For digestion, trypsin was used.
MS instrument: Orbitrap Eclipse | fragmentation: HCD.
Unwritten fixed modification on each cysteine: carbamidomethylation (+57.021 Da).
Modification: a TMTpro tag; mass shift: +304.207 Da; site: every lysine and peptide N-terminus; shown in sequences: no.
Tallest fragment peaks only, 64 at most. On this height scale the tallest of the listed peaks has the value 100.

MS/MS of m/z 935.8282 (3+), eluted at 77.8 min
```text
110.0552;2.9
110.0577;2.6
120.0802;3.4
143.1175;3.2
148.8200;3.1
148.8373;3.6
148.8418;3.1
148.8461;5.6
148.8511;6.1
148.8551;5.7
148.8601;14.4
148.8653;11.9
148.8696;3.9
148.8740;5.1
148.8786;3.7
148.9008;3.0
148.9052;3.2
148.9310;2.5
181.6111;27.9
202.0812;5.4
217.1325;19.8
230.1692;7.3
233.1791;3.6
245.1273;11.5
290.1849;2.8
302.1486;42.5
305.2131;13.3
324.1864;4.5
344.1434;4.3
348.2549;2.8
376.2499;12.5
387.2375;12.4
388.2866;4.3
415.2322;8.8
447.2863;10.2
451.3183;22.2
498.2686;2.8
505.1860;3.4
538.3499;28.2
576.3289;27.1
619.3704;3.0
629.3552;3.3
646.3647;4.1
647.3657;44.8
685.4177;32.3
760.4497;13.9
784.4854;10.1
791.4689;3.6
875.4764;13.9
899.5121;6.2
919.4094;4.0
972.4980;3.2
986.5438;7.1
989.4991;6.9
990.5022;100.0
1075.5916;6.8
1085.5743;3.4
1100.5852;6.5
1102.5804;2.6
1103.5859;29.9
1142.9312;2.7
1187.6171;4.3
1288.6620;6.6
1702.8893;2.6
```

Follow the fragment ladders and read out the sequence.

The precursor appears at m/z 935.8282 with charge 3+; its neutral mass is 2804.463 Da.

y series, reading in from the C-terminus, initial value water plus a proton (19.018):
y1 451.3183: +432.3005 = K(+304.21)
y2 538.3499: +87.0316 = S
y3 685.4177: +147.0678 = F
y4 784.4854: +99.0677 = V
y5 899.5121: +115.0267 = D
y6 986.5438: +87.0317 = S
y7 1100.5852: +114.0414 = N
y8 1187.6171: +87.0319 = S
y9 1288.6620: +101.0449 = T
y? 1702.8893: +414.2273 = residues left unassigned
Last y -> MH+ (whole peptide): 1102.58 = residues left unassigned

b ladder, read from the N-terminal end, beginning with a proton (1.007):
b1 376.2499: +375.2426 = A with the terminal +304.21
b2 447.2863: +71.0364 = A
b3 576.3289: +129.0426 = E
b4 647.3657: +71.0368 = A
b5 760.4497: +113.0840 = L/I
b6 875.4764: +115.0267 = D
b7 990.5022: +115.0258 = D
b8 1103.5859: +113.0837 = L/I

These singly charged ions give only part of the sequence: AAEALDDL<gap 414.2273>TSNSDVFSK. Mass does not tell L from I, so L stands for either.

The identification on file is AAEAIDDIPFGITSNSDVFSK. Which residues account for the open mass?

- PFGI: calculated 414.227, observed 414.2273
Its calculated mass is 2804.473 Da, and the precursor gives 2804.463.

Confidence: firm
Assignments:
| m/z | ion |
|---|---|
| 451.3183 | y1 |
| 538.3499 | y2 |
| 685.4177 | y3 |
| 784.4854 | y4 |
| 899.5121 | y5 |
| 986.5438 | y6 |
| 1100.5852 | y7 |
| 1187.6171 | y8 |
| 1288.6620 | y9 |
| 1702.8893 | y13 |
| 376.2499 | b1 |
| 447.2863 | b2 |
| 576.3289 | b3 |
| 647.3657 | b4 |
| 760.4497 | b5 |
| 875.4764 | b6 |
| 990.5022 | b7 |
| 1103.5859 | b8 |
| 629.3552 | b4-H2O |
| 972.4980 | b7-H2O |
| 1085.5743 | b8-H2O |
| 348.2549 | a1 |
| 619.3704 | a4 |
| 1075.5916 | a8 |
| 202.0812 | internal SN |
| 217.1325 | internal PF-CO |
| 245.1273 | internal PF |
| 302.1486 | internal PFG |
| 344.1434 | internal IDD |
| 415.2322 | internal IPFG |
| 120.0802 | immonium F |
| 305.2131 | intact tag |